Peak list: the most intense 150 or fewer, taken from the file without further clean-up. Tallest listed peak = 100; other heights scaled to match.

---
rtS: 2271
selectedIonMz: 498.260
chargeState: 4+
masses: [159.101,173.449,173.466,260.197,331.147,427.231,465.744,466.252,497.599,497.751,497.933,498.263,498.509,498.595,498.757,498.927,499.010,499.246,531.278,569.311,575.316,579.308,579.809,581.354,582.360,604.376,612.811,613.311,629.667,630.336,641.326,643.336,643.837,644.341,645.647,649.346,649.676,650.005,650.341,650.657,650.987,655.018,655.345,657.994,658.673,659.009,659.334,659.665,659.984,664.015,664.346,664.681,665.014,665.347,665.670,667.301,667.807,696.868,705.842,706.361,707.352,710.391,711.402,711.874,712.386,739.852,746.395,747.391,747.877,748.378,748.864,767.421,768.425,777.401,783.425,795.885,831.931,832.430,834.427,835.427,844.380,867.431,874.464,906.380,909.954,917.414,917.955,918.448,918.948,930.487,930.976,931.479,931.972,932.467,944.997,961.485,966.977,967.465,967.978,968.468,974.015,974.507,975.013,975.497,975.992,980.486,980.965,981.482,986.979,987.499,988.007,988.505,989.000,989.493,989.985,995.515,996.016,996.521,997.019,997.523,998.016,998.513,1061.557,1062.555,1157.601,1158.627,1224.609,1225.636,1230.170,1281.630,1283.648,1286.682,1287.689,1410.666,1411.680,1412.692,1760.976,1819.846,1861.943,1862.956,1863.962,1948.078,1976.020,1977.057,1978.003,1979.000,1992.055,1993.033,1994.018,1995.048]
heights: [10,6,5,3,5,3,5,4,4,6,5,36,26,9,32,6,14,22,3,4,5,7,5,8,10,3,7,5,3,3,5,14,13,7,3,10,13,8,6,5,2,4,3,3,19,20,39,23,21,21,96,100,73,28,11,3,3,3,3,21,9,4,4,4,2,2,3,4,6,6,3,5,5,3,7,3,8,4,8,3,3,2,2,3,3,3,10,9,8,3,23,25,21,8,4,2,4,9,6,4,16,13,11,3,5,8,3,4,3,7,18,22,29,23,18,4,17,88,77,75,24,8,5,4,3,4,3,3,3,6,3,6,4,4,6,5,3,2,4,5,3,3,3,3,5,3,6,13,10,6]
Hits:
#1 SQPPAAHAGQVYGEQPPKK (99%)
Modified residues: none
Calculated monoisotopic mass: 1989.0068 Da
Bonds covered: 12 of 18
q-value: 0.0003
Source protein: Caskin-1 (Caskin1, Q6P9K8)
Organism: Mus musculus
Order taken from the database: Q2-P4, Q10-V11, Q15-K18
Peak assignments:
mz,ion
260.197,z2+H
427.231,c4
465.744,z8^2+
498.263,p^4+
531.278,c11^2+
569.311,c6
579.308,z10^2+
579.809,z10^2+ M+1
581.354,z5
582.360,z5+H
612.811,c12^2+
613.311,c12^2+ M+1
629.667,z18^3+
641.326,c13^2+
643.336,z12^2+
643.837,z12^2+ M+1
644.341,z12^2+ M+2
664.015,p^3+
705.842,c14^2+
706.361,c7
710.391,z6
711.402,z6+H
711.874,z13^2+
747.391,z14^2+
767.421,z7
768.425,z7+H
777.401,c8
834.427,c9
835.427,c9 M+1
930.487,z8
930.976,c18^2+
931.479,c18^2+ M+1
995.515,p^2+
1061.557,c11
1062.555,c11 M+1
1157.601,z10
1224.609,c12
1281.630,c13
1286.682,z12+H
1287.689,z12+H M+1
1410.666,c14
1411.680,c14 M+1
1412.692,c14 M+2

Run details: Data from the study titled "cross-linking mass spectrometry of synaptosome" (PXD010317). The sample derives from Mus musculus. Sample details: run type: fraction series; strain: C57BL/6; material: cerebellum; extract: synaptosome fraction; treatment: DSSO cross-linking; fraction: SCX fraction 18. Protein cleavage by trypsin. Instrument and fragmentation method: LTQ Orbitrap Elite, ETD.